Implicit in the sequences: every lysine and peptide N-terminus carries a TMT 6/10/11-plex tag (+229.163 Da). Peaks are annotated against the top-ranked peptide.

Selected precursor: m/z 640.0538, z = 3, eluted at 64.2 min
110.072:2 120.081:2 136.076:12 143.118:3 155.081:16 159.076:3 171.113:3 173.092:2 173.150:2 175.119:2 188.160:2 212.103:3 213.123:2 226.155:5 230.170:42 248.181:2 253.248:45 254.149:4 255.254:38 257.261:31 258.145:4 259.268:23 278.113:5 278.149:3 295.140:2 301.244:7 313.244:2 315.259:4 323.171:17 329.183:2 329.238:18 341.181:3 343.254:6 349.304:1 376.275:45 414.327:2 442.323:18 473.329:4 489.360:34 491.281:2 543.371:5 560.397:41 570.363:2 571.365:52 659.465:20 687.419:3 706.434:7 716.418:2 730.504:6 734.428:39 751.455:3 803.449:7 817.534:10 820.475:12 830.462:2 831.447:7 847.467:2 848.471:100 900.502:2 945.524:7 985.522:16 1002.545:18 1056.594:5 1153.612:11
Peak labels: y1 376.275, y2 489.360, y3 560.397, y4 659.465, y5 730.504, y6 817.534, b1 329.238, b2 442.323, b3 571.365, b4 734.428, b5 848.471, b6 945.524, b7 1002.545, b4-H2O 716.418, b5-H2O 830.462, b5-NH3 831.447, b7-NH3 985.522, a1 301.244, a2 414.327, a3 543.371, a4 706.434, a5 820.475, int AV-CO 143.118, int PG 155.081, int SA 159.076, int AV 171.113, int NP 212.103, int PGV 254.149, int VSA 258.145, int YN 278.113, int SAVA 329.183, int PGVS 341.181, immonium Y 136.076, intact tag 230.170
Peptide call: VIEYNPGVSAVAIK 0.99
Modifications: only the fixed ones
Precursor mass error: +2.9 ppm
Explained intensity: 71%
From protein: 3-hydroxyacyl-[acyl-carrier-protein] dehydratase (KIW84_072486, A0A9D4VLV9)
Organism: Pisum sativum
Neutral mass: 1917.140 Da
Order not shown by the fragments: none

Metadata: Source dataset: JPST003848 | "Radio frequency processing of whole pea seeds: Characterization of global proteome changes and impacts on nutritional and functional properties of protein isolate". The sample under study is from Lathyrus oleraceus subsp. oleraceus. Recorded for this sample: material: seed protein isolate. The proteins were cleaved with trypsin. The instrument used was Q Exactive.